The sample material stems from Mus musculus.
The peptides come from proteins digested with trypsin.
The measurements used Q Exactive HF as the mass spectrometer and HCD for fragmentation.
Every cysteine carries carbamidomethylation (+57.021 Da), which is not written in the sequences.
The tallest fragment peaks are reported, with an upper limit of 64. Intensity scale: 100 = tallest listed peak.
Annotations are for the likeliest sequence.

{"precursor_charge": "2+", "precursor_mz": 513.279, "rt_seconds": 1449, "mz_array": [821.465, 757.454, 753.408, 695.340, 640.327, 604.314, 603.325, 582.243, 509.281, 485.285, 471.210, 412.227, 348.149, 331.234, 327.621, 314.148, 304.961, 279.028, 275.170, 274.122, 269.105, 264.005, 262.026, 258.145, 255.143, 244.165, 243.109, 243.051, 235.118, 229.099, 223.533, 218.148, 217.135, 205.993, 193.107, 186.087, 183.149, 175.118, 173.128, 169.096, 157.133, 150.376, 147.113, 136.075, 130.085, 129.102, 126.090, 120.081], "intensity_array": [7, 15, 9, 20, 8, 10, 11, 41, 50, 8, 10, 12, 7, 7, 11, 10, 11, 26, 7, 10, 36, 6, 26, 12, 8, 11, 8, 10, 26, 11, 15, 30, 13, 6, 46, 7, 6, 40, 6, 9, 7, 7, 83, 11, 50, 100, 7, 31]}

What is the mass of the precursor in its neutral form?
Multiplying (m/z − 1.00728) by 2 gives a neutral mass of 1024.543 Da.

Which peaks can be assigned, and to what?
y(1) at 147.11, y(2) at 218.15, y(3) at 331.23, y(7) at 757.45, b(2) at 269.11, b(5) at 582.24, y(1)-H2O at 129.10, y(1)-NH3 at 130.09

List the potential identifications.
HMANQLLAK (confidence 0.99)

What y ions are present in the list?
y1, y2, y3 and y7.

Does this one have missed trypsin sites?
No missed sites.